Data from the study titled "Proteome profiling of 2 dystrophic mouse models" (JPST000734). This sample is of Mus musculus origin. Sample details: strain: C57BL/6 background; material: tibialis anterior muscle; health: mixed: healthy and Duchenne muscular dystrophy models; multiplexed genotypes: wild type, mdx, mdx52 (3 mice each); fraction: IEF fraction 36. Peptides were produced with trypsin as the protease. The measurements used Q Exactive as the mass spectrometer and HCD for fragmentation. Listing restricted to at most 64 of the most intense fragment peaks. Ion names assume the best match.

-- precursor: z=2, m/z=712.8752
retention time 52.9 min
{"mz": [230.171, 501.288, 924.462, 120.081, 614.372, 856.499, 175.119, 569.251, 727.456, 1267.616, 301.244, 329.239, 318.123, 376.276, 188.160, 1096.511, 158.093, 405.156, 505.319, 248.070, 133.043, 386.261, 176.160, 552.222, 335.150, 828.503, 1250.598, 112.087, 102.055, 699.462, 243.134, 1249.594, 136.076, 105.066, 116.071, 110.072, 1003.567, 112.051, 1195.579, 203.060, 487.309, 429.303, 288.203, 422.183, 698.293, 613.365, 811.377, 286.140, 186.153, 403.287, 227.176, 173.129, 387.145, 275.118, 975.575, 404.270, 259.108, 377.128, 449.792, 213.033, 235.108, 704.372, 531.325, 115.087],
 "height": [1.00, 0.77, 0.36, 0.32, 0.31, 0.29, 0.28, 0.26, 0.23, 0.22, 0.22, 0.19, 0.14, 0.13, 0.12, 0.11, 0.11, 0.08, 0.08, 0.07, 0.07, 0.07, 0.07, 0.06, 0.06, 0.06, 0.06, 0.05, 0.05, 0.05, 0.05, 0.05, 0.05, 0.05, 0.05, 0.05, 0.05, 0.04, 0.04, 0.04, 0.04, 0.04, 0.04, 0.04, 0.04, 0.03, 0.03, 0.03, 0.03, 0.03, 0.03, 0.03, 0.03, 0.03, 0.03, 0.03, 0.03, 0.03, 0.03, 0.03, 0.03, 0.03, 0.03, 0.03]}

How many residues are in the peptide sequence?
A total of 10 residues.

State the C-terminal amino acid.
The residue is arginine (R).

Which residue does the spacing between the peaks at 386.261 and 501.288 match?
Measured gap 115.027 versus residue mass 115.027: a match to aspartate (D).

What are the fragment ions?
  175.119 y1 +R
  335.150 y2 +C(cam)
  422.183 y3 +S
  569.251 y4 +F
  698.293 y5 +E
  811.377 y6 +L
  924.462 y7 +L
  1096.511 y9 +GD
  329.239 b1 +(tmt)-V
  386.261 b2 +G
  501.288 b3 +D
  614.372 b4 +L
  727.456 b5 +L
  856.499 b6 +E
  1003.567 b7 +F
  158.093 y1-NH3
  318.123 y2-NH3
  405.156 y3-NH3
  552.222 y4-NH3
  301.244 a1
  699.462 a5
  828.503 a6
  975.575 a7
  227.176 internal LL
  235.108 internal FS
  243.134 internal LE
  248.070 internal SC(cam)
  286.140 internal GDL
  102.055 immonium E
  112.087 immonium R-NH3
  120.081 immonium F
  133.043 immonium C(cam)
  230.171 cleaved tag

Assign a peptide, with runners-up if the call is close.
{"(tmt)-VGDLLEFSC(cam)R": "very high"}

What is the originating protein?
Complement factor H-related protein C (Cfhr4, Q0KHD3), residues 292 to 301.

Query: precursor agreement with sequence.
Calculation gives m/z 712.8739, hence an error of +1.8 ppm.